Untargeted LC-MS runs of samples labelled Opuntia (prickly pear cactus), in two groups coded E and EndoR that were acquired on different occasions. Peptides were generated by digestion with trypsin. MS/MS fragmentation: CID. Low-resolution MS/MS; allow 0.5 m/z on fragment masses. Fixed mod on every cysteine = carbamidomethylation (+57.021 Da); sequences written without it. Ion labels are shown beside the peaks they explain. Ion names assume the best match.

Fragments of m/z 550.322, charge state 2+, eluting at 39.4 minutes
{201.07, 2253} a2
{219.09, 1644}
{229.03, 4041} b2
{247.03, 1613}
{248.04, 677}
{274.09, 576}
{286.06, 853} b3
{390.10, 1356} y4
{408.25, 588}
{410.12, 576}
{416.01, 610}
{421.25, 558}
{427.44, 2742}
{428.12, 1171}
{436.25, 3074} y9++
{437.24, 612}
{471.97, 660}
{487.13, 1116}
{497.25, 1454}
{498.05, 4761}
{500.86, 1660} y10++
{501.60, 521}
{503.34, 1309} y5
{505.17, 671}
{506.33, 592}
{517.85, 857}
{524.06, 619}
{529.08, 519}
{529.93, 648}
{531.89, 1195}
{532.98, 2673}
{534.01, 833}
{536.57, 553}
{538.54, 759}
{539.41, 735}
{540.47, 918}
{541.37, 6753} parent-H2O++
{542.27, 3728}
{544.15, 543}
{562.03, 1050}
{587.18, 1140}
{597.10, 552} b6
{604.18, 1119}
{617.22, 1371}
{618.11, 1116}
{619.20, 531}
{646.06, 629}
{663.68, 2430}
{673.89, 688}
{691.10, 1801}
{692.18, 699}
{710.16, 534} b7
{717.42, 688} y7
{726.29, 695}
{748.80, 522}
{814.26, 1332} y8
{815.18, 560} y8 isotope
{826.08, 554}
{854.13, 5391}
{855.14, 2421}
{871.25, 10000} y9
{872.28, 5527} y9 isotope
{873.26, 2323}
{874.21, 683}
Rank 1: VEGPTLLAATK - 0.99
Elemental formula: C49H86N12O16
Monoisotopic mass: 1098.6285 Da
Backbone bonds with an ion: 6 of 10
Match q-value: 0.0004
Observed mass: 1098.629 Da
Residues whose order the peaks leave open: T5-L6, A8-K11